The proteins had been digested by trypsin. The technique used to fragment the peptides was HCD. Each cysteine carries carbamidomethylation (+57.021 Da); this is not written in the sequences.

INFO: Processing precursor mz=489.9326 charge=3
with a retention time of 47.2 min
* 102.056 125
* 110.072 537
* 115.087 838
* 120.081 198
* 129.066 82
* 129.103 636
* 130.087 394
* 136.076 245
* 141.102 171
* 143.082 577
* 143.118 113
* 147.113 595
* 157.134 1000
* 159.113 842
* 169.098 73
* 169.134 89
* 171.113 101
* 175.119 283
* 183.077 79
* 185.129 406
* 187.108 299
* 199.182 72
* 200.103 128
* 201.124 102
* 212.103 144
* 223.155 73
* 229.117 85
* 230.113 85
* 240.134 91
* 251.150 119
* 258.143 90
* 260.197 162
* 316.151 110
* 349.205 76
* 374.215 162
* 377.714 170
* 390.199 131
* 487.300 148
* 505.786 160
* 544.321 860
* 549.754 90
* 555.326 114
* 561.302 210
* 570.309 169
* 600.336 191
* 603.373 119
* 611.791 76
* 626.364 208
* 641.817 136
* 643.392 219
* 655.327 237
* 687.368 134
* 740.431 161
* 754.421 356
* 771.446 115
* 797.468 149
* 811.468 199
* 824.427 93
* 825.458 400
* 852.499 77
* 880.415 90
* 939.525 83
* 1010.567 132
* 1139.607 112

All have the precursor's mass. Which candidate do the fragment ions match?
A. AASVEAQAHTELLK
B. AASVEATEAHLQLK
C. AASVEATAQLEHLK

A; AASVEAQAHTELLK.

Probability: 0.99
Assignments: 102.056 is immonium E | 110.072 is immonium H | 115.087 is a2 | 129.103 is y1-H2O | 130.087 is y1-NH3 | 143.082 is b2 | 147.113 is y1 | 212.103 is b3-H2O | 230.113 is b3 | 240.134 is int(ASV-H2O) | 258.143 is int(ASV) | 260.197 is y2 | 316.151 is int(SVE) | 505.786 is y9++ | 561.302 is y10-H2O++ | 570.309 is y10++ | 603.373 is y5 | 740.431 is y6 | 811.468 is y7 | 939.525 is y8 | 1010.567 is y9 | 1139.607 is y10
Probable second peptide in the scan: ALALNCHSPINEK, charge 3, m/z 489.59; its peaks: 185.129 is b2 | 390.199 is y3 | 600.336 is y5 | 687.368 is y6 | 824.427 is y7